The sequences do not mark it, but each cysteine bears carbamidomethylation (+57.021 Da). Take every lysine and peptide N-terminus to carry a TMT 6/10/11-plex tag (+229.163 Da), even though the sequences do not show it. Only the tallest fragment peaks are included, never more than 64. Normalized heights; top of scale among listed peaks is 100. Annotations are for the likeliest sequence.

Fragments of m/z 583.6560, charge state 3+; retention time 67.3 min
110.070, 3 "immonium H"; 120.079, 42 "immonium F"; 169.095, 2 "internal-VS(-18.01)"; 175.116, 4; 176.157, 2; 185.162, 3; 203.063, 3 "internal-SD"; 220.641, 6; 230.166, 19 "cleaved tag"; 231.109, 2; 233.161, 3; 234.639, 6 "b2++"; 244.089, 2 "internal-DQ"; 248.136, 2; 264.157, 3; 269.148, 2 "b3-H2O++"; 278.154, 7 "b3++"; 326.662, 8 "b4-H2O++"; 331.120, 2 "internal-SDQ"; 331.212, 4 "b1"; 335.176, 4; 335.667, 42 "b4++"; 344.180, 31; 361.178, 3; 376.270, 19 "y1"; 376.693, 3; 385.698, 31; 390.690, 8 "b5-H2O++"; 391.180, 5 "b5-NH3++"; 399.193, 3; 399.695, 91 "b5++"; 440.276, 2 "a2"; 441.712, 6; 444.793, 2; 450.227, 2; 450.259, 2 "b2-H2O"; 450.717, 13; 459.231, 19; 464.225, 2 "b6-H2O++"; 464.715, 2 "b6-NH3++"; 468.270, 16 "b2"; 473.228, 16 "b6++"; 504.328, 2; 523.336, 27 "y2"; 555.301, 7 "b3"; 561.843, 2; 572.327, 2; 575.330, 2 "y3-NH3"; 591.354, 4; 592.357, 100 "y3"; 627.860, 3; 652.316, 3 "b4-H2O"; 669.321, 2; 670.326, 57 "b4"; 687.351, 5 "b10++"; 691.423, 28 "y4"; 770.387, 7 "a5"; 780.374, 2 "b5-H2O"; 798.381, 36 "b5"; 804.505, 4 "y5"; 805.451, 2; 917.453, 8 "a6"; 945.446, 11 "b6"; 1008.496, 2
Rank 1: THSDQFLVS(-18.01)FK (prob. 0.90)
Chemical formula: C76[13C]8H127N17[15N]2O21 | Error: -11.5 ppm | Backbone bonds with an ion: 10 of 10 | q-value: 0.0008 | Protein: ATP synthase F(1) complex subunit gamma, mitochondrial (Atp5f1c, Q91VR2) | Protein positions: 144-154 | Organism: Mus musculus | Order taken from the database: none

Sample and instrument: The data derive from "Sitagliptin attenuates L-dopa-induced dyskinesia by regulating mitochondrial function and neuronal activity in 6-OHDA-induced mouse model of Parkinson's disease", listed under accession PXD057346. The sample under study is from Mus musculus. Recorded for this sample: run type: fraction series; material: striatum; mixed conditions: vehicle + L-dopa and sitagliptin + L-dopa; fraction: fraction 01. The peptides come from proteins digested with trypsin. The peptide ions were fragmented by HCD; the mass spectrometer was Orbitrap Exploris 240.